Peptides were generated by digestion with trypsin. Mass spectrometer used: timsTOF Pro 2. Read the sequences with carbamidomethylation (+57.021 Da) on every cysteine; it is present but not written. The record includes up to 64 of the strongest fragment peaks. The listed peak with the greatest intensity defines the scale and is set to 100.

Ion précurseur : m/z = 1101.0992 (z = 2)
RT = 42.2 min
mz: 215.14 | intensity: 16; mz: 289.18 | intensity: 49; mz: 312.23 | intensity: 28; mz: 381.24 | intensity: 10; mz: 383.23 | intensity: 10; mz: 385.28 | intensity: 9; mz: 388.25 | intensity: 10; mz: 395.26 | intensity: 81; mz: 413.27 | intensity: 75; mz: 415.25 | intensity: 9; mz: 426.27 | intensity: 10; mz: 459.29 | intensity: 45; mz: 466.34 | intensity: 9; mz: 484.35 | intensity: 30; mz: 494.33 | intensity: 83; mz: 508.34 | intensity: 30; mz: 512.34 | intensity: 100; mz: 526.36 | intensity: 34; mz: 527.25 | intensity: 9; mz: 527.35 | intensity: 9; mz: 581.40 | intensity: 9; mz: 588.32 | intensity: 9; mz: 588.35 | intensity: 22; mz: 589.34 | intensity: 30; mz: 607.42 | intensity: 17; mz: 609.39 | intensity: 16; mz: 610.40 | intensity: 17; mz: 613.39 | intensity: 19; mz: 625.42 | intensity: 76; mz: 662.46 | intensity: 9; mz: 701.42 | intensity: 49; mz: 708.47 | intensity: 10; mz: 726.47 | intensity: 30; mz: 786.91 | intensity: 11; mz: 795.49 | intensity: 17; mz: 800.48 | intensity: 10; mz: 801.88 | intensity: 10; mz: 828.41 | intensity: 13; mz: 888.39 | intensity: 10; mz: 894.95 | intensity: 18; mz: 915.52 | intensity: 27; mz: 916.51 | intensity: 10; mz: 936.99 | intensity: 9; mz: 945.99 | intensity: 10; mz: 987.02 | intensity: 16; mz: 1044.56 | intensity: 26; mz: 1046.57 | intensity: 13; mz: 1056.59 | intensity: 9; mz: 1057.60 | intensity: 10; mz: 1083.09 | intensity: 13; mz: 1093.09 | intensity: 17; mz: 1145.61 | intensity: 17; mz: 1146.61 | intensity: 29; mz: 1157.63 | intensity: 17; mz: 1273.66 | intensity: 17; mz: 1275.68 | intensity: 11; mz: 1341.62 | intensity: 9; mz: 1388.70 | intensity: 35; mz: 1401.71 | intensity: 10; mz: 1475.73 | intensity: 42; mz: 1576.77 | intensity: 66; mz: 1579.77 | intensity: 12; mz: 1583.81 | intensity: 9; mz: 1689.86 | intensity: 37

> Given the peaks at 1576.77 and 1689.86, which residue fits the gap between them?
The residue matching the gap of 113.09 is leucine or isoleucine (L/I), residue mass 113.08.

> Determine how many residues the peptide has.
It contains 21 residues.

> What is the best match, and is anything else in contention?
VLVTVLTSDQTEDVLEAVAAK
Est. probability: 0.99
Other contenders: none in contention

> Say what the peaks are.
{"289.18": "y3+", "388.25": "y4+", "459.29": "y5+", "588.32": "y6+", "701.42": "y7+", "800.48": "y8+", "915.52": "y9+", "1044.56": "y10+", "1145.61": "y11+", "1273.66": "y12+", "1388.70": "y13+", "1475.73": "y14+", "1576.77": "y15+", "1689.86": "y16+", "894.95": "y17++", "312.23": "b3+", "413.27": "b4+", "512.34": "b5+", "625.42": "b6+", "726.47": "b7+", "1056.59": "b10+", "1157.63": "b11+", "1401.71": "b13+", "936.99": "y18-NH3++", "395.26": "b4-H2O+", "494.33": "b5-H2O+", "607.42": "b6-H2O+", "708.47": "b7-H2O+", "795.49": "b8-H2O+", "385.28": "a4+", "484.35": "a5+", "215.14": "int LT", "415.25": "int TVLT"}

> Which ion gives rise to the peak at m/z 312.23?
The identity of the m/z 312.23 peak is b3+: the first 3 residues (VLV), charge 1+.

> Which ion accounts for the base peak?
The peak at m/z 512.34 comes from b5+, that is, the first 5 residues (VLVTV), charge 1+.